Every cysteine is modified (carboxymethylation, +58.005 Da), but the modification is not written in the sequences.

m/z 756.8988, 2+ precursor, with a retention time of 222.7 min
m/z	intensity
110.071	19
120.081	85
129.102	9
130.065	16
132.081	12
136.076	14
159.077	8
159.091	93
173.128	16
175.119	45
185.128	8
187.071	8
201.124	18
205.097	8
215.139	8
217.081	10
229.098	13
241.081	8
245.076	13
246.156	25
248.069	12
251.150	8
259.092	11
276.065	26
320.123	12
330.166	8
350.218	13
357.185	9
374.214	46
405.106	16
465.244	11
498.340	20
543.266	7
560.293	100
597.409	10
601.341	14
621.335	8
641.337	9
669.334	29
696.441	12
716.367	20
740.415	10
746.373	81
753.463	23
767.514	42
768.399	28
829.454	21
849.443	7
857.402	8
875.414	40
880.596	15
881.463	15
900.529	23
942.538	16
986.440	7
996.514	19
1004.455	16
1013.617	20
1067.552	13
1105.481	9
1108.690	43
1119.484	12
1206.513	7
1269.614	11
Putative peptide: NCEPMIGLVPILR - very strong, 99%
Elemental formula: C66H113N17O19S2
Calculated mass: 1511.7840 Da
Precursor mass error: -0.6 ppm
Bonds covered: 7 of 12
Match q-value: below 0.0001
Measured neutral mass: 1511.783 Da
Stretches of unproven order: N1-C2, P4-M5, G7-L8, P10-L12
Matched peaks: y1 = 175.119, y4 = 498.340, y5 = 597.409, y7 = 767.514, y8 = 880.596, y10 = 1108.690, b2 = 276.065, b3 = 405.106, a2 = 248.069

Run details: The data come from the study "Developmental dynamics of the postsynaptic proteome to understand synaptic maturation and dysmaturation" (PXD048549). Organisms in this study: Callithrix jacchus and Mus musculus. Recorded for this sample: health: normal; time: adult; extract: postsynaptic density fraction. Enzyme used for proteolysis: trypsin. Recorded with HCD fragmentation (instrument: Q Exactive HF-X).